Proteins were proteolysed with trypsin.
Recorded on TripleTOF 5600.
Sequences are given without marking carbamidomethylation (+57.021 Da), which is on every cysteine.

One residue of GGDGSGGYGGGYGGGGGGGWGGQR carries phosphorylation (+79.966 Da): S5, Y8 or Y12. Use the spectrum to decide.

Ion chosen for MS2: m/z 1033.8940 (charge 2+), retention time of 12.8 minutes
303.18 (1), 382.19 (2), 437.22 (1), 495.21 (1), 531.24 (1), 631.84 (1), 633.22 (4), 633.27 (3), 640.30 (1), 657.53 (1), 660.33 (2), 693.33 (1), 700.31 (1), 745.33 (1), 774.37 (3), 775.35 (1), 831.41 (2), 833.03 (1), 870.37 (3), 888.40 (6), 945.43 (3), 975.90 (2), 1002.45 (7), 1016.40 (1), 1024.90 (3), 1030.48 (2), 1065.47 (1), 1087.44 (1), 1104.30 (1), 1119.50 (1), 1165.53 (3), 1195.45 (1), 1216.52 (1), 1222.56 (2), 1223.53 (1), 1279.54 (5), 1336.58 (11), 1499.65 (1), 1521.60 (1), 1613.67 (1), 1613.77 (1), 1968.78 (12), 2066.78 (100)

The evidence from y17 at 1499.65 and y19 at 1613.67 fits S5 and not Y8. ion(s): y13 at 1165.53, y15 at 1279.54 and y16 at 1336.58 | fits: S5 | does not fit: Y12. The peptide is GGDGS(+79.97)GGYGGGYGGGGGGGWGGQR; the site is S5.

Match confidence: very high
Peaks accounted for:
* 303.18 = y2
* 633.22 = b8-H3PO4
* 660.33 = y6
* 700.31 = y7-NH3
* 774.37 = y8
* 870.37 = y21-H3PO4^2+
* 888.40 = y10
* 945.43 = y11
* 1002.45 = y12
* 1024.90 = precursor-H2O^2+
* 1165.53 = y13
* 1195.45 = b16-H3PO4
* 1279.54 = y15
* 1336.58 = y16
* 1499.65 = y17
* 1613.67 = y19
* 2066.78 = precursor